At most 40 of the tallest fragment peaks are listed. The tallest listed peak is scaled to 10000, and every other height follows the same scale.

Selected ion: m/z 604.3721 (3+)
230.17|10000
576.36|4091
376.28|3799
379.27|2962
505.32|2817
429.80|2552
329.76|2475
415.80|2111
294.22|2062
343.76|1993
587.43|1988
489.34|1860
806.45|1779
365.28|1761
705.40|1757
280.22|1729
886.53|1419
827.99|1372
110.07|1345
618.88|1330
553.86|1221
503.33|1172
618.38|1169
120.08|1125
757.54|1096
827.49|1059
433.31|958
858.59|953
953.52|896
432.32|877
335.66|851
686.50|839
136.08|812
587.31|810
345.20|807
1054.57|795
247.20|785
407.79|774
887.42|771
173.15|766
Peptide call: [+229.1629]-K[+229.1629]VATFTEAEK[+229.1629]
Conf.: 0.99
Calculated mass: 1810.0809 Da | Explained intensity: 67% | Backbone bonds with an ion: 9 of 9 | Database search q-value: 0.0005 | Organism: Desulfitobacterium hafniense
Assigned peaks: 376.28 (y1), 505.32 (y2), 576.36 (y3), 705.40 (y4), 806.45 (y5), 953.52 (y6), 1054.57 (y7), 587.43 (b1), 294.22 (b1 2+), 686.50 (b2), 343.76 (b2 2+), 757.54 (b3), 379.27 (b3 2+), 858.59 (b4), 429.80 (b4 2+), 503.33 (b5 2+), 553.86 (b6 2+), 618.38 (b7 2+), 120.08 (immonium F), 230.17 (intact tag), 618.88 (b7 2+ M+1)

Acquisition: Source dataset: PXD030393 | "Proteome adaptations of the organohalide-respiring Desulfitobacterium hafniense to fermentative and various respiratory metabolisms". Organism: Desulfitobacterium hafniense DCB-2. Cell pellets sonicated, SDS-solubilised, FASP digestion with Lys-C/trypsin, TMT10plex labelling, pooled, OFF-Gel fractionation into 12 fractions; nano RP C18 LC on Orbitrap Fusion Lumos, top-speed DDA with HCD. Recorded for this sample: strain: DCB-2; material: cells; extract: OFF-Gel peptide fraction; fraction: 07. The proteins underwent trypsin digestion. Which instrument and fragmentation? Orbitrap Fusion Lumos and HCD.